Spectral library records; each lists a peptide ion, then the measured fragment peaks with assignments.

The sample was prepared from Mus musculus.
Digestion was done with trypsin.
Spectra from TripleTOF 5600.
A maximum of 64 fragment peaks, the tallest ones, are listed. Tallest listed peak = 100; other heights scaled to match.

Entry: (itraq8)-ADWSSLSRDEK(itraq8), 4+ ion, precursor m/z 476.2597
110.071 6
130.066 64
132.081 25
141.093 10
143.100 18
145.099 7
145.109 16
147.110 10
159.092 86 immonium W
160.089 47
161.113 16
162.095 18
163.104 8
170.061 6
173.128 11
175.119 15
187.091 7
188.148 10
201.126 6
201.182 43
203.183 21
219.193 22
221.192 6
227.113 7
262.150 23
274.120 6
290.150 6
304.226 15
305.207 14
305.208 29
315.180 6
321.203 7
323.210 6
323.222 6
376.247 41 b1
376.270 6
377.174 7
418.244 6
419.293 7
451.319 10 y1
456.288 6
469.761 10 y5(2+)
491.276 100 b2
591.314 5
617.293 6
634.319 5
635.328 6
652.431 9
670.439 10
677.358 11 b3
706.346 6
747.372 7
775.367 6
793.363 9
834.416 7
834.448 10 y4-NH3
921.470 13
921.496 6 y5-NH3
1051.593 12 y6
1081.574 9
1138.629 24 y7
1225.666 14 y8
1225.722 7
1411.738 6 y9
ID confidence: 0.99

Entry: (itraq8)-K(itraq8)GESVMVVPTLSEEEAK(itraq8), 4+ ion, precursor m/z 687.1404
141.098 6
143.105 9
145.100 6
145.112 7
147.106 9
160.085 9
171.111 11 internal PT-CO
181.095 16 internal PT-H2O
188.111 5
189.086 7 internal ES-CO
199.105 11 internal PT
201.124 5 internal LS
201.181 41
203.181 12
215.118 6
217.079 8 internal ES
219.193 26
221.194 5
231.095 7
241.079 12
259.094 8
305.210 10 cleaved tag
346.125 4 internal SEE
369.257 7 b1(2+)
381.215 12
399.223 4 internal PTLS
415.197 5
451.310 39
451.324 16 y1
462.288 13 b3(2+)
505.303 5
513.282 6
522.354 35 y2
554.834 7
555.341 43 b5(2+)
620.358 15
620.860 91 b6(2+)
633.379 9 y3-H2O
651.393 21 y3
656.396 9
669.890 6
719.432 6
719.953 5
762.435 7 y4-H2O
780.434 16 y4
809.977 5 b10-H2O(2+)
891.484 6 y5-H2O
908.505 5
909.473 7 y5
936.512 4
982.604 5 a4
992.586 12 b4-H2O
996.516 11 y6
1010.603 27 b4
1035.596 4
1081.675 30 a5
1091.661 14 b5-H2O
1109.675 8 b5
1212.723 16 a6
1240.683 7
1240.718 9 b6
1339.775 100 b7
1438.841 62 b8
1438.880 6
ID confidence: 0.99

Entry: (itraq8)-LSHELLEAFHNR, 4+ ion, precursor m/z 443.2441
110.071 100 immonium H
129.100 6
130.066 6
133.081 8
139.087 8
141.098 9
143.097 6
147.109 12
153.109 24
157.099 11
158.094 6 y1-NH3
160.086 23
161.108 7
162.102 6
163.116 6
166.102 9
175.116 21 y1
188.151 9
190.155 6
199.186 6
201.182 12
203.184 12
205.188 9
215.138 24
219.191 6
225.097 12 internal SH
229.182 13
233.077 31
235.083 6
243.137 8
249.098 6
252.108 16 internal HN
267.111 6
268.108 6
272.141 9
285.134 13 internal FH
289.163 20 y2
304.229 9
305.207 16
307.701 9
317.197 9
323.213 6
354.134 8
362.182 7
409.194 12 y3-NH3
418.286 19
418.308 8
426.219 33 y3
467.205 9
475.321 7
487.315 28 b2-H2O
505.329 30 b2
542.384 16
573.283 12 y4
580.329 7
642.385 19 b3
644.313 13
644.333 14 y5
743.442 8
771.424 9
771.431 25 b4
773.359 13 y6
885.469 6
886.449 17 y7
ID confidence: 0.99

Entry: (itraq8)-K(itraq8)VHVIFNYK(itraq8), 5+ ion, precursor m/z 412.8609
103.053 4
107.048 4
110.070 87 immonium H
129.101 3
130.083 3
136.075 100 immonium Y
141.093 7
143.105 22
145.100 22
147.108 8
159.097 4
160.087 13
161.111 6
162.094 6
163.109 8
185.162 4
187.124 3
188.151 8
190.150 3
201.181 68
203.183 17
205.189 4
209.137 10
215.121 5
219.192 31
221.193 6
233.164 3
237.137 8
262.118 4 internal FN
304.223 5
305.209 45 cleaved tag
322.238 5
323.222 3
358.241 8 b4(3+)
368.762 5
388.287 5
395.933 3 b5(3+)
418.293 5
433.303 6 y1-H2O
451.312 46 y1
504.382 4
514.359 3
519.327 9
593.398 7 b5(2+)
595.409 5
618.400 4
641.434 3
694.462 4
694.486 5
709.518 6 a1
737.500 6
737.507 76 b1
737.522 5
808.580 22 a2
831.551 4
836.575 78
836.579 5 b2
929.644 7
945.640 46 a3
973.633 38
973.637 49 b3
1044.706 6 a4
1072.708 14 b4
1446.912 3 b7
ID confidence: 0.98

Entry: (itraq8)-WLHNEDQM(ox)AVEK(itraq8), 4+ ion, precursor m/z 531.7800
110.071 36 immonium H
139.086 4
141.094 9
143.100 7
145.102 10
147.108 8
160.087 8
162.094 6
169.133 6
201.182 31
203.183 13
205.189 8
219.192 18
221.194 9
223.200 4
229.116 4
244.092 4
251.149 4
252.106 4
257.138 4
269.124 4
285.133 7
305.207 7
305.211 10 cleaved tag
362.231 15
379.260 8
396.165 4
451.314 23 y1
463.294 8 a1
477.257 35
491.289 25 b1
496.181 5 internal HNED
506.279 5
516.267 5
520.251 10
534.278 100
562.342 14 y2-H2O
576.379 4 a2
579.350 4
579.378 4
580.361 28 y2
585.331 4
600.310 4
604.367 14
604.384 11 b2
679.426 4 y3
702.402 8
708.418 9
730.394 8
741.433 13
741.435 5 b3
855.477 7 b4
855.486 19
983.500 17
992.540 14
1081.524 4 b6-H2O
1099.536 4
1099.547 26 b6
1099.566 4
1116.570 17
1227.602 25 b7
1263.670 4
1374.633 9 b8
1374.730 7
ID confidence: 0.99